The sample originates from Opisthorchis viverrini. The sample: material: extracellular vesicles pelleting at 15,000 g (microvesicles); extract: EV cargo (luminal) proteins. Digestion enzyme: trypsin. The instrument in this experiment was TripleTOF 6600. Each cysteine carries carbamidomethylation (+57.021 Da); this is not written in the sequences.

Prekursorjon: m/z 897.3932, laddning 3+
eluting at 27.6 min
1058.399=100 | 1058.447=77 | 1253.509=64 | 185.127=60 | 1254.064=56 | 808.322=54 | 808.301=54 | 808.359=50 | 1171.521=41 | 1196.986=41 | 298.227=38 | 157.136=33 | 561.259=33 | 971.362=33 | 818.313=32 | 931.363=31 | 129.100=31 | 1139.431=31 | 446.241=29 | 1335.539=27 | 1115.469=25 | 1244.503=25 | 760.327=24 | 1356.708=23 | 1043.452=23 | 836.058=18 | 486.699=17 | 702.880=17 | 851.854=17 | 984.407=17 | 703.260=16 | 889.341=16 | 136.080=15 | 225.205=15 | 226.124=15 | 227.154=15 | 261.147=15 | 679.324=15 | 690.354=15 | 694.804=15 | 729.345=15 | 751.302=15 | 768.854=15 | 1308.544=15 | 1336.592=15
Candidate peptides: {"AILDSSDEHFPGSYLSYSCDGGANK": "probable"}
Monoisotopic mass: 2689.1602 Da | Share of listed intensity explained: 41% | Cleavages seen: 7 of 24 | From protein: EF-hand domain-containing protein (T265_08043, A0A074ZAE8)
Annotated peaks: 129.100 (y1-H2O); 157.136 (a2); 185.127 (b2); 446.241 (y5); 561.259 (y6); 760.327 (b14 2+); 808.322 (y8); 1043.452 (y19-H2O 2+); 1058.399 (y10); 1171.521 (y11); 1196.986 (y22 2+); 1244.503 (y23-H2O 2+); 1253.509 (y23 2+)